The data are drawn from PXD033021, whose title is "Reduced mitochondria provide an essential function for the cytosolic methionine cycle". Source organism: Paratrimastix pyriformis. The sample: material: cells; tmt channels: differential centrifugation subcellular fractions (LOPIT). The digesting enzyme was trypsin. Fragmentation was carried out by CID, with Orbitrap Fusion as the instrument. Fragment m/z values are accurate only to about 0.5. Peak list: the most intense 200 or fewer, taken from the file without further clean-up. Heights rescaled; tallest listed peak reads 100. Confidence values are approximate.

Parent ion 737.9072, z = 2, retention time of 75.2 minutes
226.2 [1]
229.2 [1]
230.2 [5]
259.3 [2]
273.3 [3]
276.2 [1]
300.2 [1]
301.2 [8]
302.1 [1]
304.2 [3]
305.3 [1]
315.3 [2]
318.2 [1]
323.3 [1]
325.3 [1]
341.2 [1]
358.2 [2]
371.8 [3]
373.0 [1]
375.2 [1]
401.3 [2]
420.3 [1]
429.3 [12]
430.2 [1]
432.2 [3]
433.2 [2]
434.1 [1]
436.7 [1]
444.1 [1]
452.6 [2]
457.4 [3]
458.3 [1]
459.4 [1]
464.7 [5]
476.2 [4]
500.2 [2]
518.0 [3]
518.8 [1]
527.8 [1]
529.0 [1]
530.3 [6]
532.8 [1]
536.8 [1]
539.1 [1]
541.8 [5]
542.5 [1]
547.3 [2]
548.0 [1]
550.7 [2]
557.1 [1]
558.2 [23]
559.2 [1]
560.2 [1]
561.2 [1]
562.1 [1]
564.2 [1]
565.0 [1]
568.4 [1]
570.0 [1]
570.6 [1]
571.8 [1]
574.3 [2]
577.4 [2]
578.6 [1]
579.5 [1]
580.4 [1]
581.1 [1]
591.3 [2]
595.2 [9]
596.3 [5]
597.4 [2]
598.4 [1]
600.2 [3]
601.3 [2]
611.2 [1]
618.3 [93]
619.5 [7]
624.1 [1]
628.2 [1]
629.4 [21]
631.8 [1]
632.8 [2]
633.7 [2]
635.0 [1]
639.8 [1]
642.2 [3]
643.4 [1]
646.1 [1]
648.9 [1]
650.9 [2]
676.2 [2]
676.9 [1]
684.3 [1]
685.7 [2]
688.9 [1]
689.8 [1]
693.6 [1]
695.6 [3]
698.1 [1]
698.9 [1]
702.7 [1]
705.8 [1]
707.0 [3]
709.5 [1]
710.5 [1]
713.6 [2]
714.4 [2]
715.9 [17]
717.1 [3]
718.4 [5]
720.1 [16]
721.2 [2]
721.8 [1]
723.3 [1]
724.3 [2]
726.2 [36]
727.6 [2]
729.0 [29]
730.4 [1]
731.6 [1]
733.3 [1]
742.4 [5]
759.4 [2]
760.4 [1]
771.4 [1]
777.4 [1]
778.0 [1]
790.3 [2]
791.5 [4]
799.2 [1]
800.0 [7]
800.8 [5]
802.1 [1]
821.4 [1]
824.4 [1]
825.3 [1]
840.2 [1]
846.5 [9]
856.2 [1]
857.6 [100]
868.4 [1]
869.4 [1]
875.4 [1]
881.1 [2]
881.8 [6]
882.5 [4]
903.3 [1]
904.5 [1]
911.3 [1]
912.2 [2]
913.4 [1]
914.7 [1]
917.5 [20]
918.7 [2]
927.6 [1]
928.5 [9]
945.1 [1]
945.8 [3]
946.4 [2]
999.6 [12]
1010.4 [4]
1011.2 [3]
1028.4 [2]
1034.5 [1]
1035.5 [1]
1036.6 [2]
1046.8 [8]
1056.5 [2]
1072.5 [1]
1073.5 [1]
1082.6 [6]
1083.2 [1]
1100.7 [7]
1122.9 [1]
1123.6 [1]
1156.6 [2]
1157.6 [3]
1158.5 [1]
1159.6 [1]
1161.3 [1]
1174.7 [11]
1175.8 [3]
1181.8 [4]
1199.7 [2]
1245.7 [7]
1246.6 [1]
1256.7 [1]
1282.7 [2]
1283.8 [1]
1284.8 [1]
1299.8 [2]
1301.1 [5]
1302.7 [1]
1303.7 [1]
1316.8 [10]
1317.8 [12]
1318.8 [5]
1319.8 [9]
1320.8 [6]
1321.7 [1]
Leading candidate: [TMT6plex]-AQEALDAATVTR
Confidence in the match: very high
Other contenders: none
Calculated monoisotopic mass: 1473.7990 Da | Precursor mass error: +0.6 ppm | Precursor neutral mass: 1473.800 Da | Stretches of unproven order: V10-R12
Assigned peaks: 273.3 is a1+, 301.2 is b1+, 401.3 is a2+, 429.3 is b2+, 430.2 is b2+ 13C, 476.2 is y4+, 547.3 is y5+, 558.2 is b3+, 559.2 is b3+ 13C, 618.3 is y6+, 619.5 is y6+ 13C, 629.4 is b4+, 729.0 is precursor-H2O++, 742.4 is b5+, 846.5 is y8+, 857.6 is b6+, 917.5 is y9+, 928.5 is b7+, 999.6 is b8+, 1046.8 is y10+, 1082.6 is b9-H2O+, 1100.7 is b9+, 1156.6 is y11-H2O+, 1157.6 is y11-NH3+, 1158.5 is y11-NH3+ 13C, 1174.7 is y11+, 1175.8 is y11+ 13C, 1181.8 is b10-H2O+, 1282.7 is b11-H2O+, 1283.8 is b11-H2O+ 13C